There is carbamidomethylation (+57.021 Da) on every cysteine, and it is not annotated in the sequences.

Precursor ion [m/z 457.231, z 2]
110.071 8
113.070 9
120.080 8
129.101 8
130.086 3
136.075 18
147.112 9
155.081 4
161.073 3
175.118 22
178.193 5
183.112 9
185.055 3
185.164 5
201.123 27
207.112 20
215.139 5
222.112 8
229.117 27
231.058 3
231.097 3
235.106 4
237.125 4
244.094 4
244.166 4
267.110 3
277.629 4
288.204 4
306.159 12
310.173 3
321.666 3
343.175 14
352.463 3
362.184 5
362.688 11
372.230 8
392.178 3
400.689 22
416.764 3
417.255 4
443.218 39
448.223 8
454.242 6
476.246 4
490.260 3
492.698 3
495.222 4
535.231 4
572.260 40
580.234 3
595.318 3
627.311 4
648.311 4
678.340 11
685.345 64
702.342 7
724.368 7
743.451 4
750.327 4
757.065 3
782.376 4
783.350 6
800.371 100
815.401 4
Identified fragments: 175.118 [y1], 306.159 [y2], 443.218 [y3], 572.260 [y4], 685.345 [y5], 343.175 [y5(2+)], 800.371 [y6], 400.689 [y6(2+)], 229.117 [b2], 277.629 [y4-H2O(2+)], 783.350 [y6-NH3], 392.178 [y6-NH3(2+)], 201.123 [a2], 448.223 [precursor-H2O(2+)], 267.110 [int EH], 495.222 [int DLEH], 110.071 [imm. H]
Best hit: IDLEHMR
P(correct): 99%
Molecular formula: C38H64N12O12S
Matched intensity: 61%
Bond coverage: 6 of 6
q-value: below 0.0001
Protein: Ras-related protein Rab-28 (RAB28, P51157)
Taxon: Homo sapiens
Order not shown by the fragments: none

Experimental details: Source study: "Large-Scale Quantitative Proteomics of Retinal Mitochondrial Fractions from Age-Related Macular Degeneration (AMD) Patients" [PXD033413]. This one is from Homo sapiens. Sample conditions: material: retinal pigment epithelium, organelle-enriched fraction; clinical group: early AMD (Minnesota Grading System stage 2). Protein cleavage by trypsin. MS instrument: Orbitrap Fusion Lumos.